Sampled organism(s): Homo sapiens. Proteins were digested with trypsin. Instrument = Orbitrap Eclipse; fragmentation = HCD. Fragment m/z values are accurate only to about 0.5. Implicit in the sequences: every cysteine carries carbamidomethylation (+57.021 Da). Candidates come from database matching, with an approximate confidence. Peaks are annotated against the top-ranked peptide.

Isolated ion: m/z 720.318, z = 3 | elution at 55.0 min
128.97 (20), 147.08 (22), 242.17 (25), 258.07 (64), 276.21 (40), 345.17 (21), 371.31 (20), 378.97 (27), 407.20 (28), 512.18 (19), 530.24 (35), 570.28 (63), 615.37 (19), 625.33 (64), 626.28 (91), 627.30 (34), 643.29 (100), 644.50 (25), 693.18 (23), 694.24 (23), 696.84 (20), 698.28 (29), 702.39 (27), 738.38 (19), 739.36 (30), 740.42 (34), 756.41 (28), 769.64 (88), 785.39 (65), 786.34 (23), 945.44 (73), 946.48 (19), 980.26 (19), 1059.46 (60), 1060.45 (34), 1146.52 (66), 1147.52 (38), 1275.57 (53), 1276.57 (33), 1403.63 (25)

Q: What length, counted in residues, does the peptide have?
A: Peptide length = 18 residues.

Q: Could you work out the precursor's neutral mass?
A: 2157.932 Da. Working: subtract the proton mass 1.00728 from the m/z, then multiply by 3.

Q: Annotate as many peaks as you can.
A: y1 +K 147.08, y2 +E 276.21, y3 +M 407.20, y4 +Y 570.28, y5 +Q 698.28, y6 +S 785.39, y7 +C 945.44, y8 +N 1059.46, y9 +S 1146.52, y10 +E 1275.57, y11 +Q 1403.63, y11++ 702.39, b2 +QE 258.07, b5 +ASN 530.24, b6 +L 643.29, b7 +L 756.41, b7++ 378.97, b5-H2O 512.18, b6-H2O 625.33, b6-NH3 626.28, b7-H2O 738.38, b7-NH3 739.36, a6 615.37, b6-NH3 isotope 627.30, y6 isotope 786.34, y7 isotope 946.48, y8 isotope 1060.45, y9 isotope 1147.52, y10 isotope 1276.57

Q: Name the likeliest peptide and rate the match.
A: QEASNLLQESNCSQYMEK (confident)

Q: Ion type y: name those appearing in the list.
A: y1, y2, y3, y4, y5, y6, y7, y8, y9, y10 and y11.